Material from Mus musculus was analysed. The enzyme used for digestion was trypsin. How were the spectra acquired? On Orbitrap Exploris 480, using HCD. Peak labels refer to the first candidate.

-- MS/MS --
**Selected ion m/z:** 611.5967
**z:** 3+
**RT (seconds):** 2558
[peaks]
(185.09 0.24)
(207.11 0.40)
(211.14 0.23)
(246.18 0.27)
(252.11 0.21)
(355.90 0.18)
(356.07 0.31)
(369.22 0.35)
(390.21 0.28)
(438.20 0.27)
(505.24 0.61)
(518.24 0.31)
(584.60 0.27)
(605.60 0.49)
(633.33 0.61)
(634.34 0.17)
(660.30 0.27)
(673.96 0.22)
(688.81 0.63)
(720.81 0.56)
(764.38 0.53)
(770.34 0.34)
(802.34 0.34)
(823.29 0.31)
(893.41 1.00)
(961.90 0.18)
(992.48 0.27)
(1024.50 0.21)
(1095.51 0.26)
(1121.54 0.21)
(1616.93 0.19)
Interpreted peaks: 390.21 y3 | 505.24 y4 | 633.33 y5 | 764.38 y6 | 893.41 y7 | 992.48 y8 | 1121.54 y9 | 720.81 y12++ | 802.34 y13++ | 438.20 y7-H2O++ | 688.81 y12-CH4SO++ | 823.29 b7-H2O | 605.60 parent-H2O+++
Proposed peptide: QTYGDM[Oxidation]EVEMKDTNR (confidence 99%)
Modifications: oxidation on M6; Elemental formula: C73H117N21O30S2; Calculated monoisotopic mass: 1831.7717 Da; Intensity explained: 57%; Bonds covered: 9 of 14; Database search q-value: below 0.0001; Stretches of unproven order: Q1-T2, G4-M6, T13-R15